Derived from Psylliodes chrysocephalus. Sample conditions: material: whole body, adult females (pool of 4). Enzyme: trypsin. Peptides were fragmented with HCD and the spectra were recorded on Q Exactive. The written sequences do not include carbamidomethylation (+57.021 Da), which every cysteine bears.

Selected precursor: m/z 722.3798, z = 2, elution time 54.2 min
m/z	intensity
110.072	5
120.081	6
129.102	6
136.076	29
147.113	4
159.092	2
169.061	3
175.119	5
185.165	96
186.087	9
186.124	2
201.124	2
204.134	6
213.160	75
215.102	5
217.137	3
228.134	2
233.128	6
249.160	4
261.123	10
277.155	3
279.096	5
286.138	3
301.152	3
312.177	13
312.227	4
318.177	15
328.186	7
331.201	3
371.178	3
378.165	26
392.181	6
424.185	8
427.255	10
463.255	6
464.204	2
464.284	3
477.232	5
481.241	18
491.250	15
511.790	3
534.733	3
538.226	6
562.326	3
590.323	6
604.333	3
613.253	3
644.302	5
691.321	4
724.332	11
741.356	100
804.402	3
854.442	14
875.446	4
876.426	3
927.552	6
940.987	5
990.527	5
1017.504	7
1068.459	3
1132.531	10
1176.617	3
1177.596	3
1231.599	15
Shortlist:
1. VIVDYIPYYNGK, 0.99
Elemental formula: C70H102N14O19; Precursor mass error: +0.3 ppm; Matched intensity: 82%; Bonds covered: 10 of 11; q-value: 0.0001; Taxon: Psylliodes chrysocephalus; Residues whose order the peaks leave open: V1-I2
Peak assignments: 129.102 is y1-H2O; 136.076 is immonium Y; 147.113 is y1; 185.165 is a2; 186.124 is y2-H2O; 204.134 is y2; 213.160 is b2; 215.102 is int(VD); 233.128 is int(PY-CO); 249.160 is int(YI-CO); 261.123 is int(PY); 277.155 is int(YI); 279.096 is int(DY); 301.152 is y3-NH3; 312.227 is b3; 318.177 is y3; 328.186 is int(IVD); 371.178 is y6++; 378.165 is int(VDY); 392.181 is int(DYI); 424.185 is int(PYY); 427.255 is b4; 481.241 is y4; 491.250 is int(IVDY); 538.226 is int(PYYN); 562.326 is a5; 590.323 is b5; 644.302 is y5; 724.332 is y6-NH3; 741.356 is y6; 854.442 is y7; 1017.504 is y8; 1132.531 is y9; 1231.599 is y10